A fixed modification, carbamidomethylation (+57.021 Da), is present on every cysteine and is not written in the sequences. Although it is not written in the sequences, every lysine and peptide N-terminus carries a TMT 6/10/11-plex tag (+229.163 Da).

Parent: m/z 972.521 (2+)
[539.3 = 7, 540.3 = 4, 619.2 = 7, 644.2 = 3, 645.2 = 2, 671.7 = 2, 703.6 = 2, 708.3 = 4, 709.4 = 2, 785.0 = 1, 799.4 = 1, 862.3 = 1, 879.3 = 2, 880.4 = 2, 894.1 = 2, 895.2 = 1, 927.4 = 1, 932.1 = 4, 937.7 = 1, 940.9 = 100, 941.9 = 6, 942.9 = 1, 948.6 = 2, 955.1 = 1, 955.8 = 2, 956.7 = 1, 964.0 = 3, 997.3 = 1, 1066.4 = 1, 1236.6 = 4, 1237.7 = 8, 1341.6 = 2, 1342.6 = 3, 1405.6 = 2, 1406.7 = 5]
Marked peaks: {"539.3": "y2 +YK", "879.3": "y5 +PQD", "1236.6": "y6 +K", "708.3": "b4", "1405.6": "b8", "709.4": "b4 13C"}
Proposed peptide: M(ox)SEDKPQDYK
How sure: 90%
Molecular formula: C76[13C]12H141N16[15N]3O27S | Theoretical neutral mass: 1943.0279 Da | Intensity explained: 11% | Observed mass: 1943.027 Da | Order not fixed by the main ion series: M1-D4, P6-D8, Y9-K10

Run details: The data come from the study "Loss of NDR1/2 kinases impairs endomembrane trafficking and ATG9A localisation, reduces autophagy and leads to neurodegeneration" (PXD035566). Species: Mus musculus. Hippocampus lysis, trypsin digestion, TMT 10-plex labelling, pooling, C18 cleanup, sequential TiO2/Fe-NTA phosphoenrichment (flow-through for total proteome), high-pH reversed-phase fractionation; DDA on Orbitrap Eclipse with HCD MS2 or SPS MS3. Recorded for this sample: strain: C57BL/6J background; material: hippocampus; time: postnatal day 20; extract: total proteome (phospho-enrichment flow-through), high-pH reversed-phase fraction; tmt mix: 5 control and 5 Ndr1/2 double knockout hippocampi; fraction: high-pH fraction 4. The proteins underwent trypsin digestion. Fragment spectra were generated by CID and measured on Orbitrap Eclipse. Expect fragment mass errors of up to 0.5 m/z.